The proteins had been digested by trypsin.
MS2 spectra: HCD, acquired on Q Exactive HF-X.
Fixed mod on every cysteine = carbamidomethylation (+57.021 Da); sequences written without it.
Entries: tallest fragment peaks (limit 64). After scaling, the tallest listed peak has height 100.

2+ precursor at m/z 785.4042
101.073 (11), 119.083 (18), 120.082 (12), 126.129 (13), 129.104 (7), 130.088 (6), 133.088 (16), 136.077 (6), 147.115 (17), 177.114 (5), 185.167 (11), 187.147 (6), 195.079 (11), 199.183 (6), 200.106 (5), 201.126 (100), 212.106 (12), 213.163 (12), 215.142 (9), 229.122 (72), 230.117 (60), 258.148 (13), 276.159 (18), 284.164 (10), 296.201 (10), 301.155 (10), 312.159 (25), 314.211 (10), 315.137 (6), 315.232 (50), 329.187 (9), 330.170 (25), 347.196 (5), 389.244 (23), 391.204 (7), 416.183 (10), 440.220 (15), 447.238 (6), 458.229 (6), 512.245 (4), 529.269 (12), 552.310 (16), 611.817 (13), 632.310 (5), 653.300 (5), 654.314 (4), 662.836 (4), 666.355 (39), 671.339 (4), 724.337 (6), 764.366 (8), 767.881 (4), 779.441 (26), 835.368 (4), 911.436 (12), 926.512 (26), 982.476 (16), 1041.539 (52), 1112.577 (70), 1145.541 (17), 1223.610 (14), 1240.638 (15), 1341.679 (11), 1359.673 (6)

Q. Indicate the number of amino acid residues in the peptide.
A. Residues: 13.

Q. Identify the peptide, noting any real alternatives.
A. DLTQADFINYLEK
Match confidence: 99%

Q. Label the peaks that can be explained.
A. 201.126 [a2], 229.122 [b2], 1112.577 [y9], 230.117 [TQ internal], 1041.539 [y8], 666.355 [y5], 926.512 [y7], 779.441 [y6], 312.159 [b3-H2O], 330.170 [b3], 389.244 [y3], 276.159 [y2], 147.115 [y1], 552.310 [y4], 1240.638 [y10], 440.220 [b4-H2O], 1223.610 [y10-NH3], 611.817 [y10-H2O++], 258.148 [y2-H2O], 212.106 [TQ-H2O internal], 529.269 [b5], 120.082 [imm(F)], 1341.679 [y11], 101.073 [imm(Q)], 301.155 [TQA internal], 416.183 [TQAD internal], 215.142 [LT internal], 391.204 [INY internal], 129.104 [y1-H2O], 136.077 [imm(Y)], 187.147 [LT-CO internal], 315.137 [QAD internal], 130.088 [y1-NH3], 458.229 [b4], 200.106 [QA internal], 662.836 [y11-NH3++], 512.245 [b5-NH3]

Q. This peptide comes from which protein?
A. Diadenylate cyclase (dacA, A0A2R7ZWJ5, Carnobacterium divergens), residues 240 to 252.

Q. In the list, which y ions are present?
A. y1, y2, y3, y4, y5, y6, y7, y8, y9, y10 and y11.

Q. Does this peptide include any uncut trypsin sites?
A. None.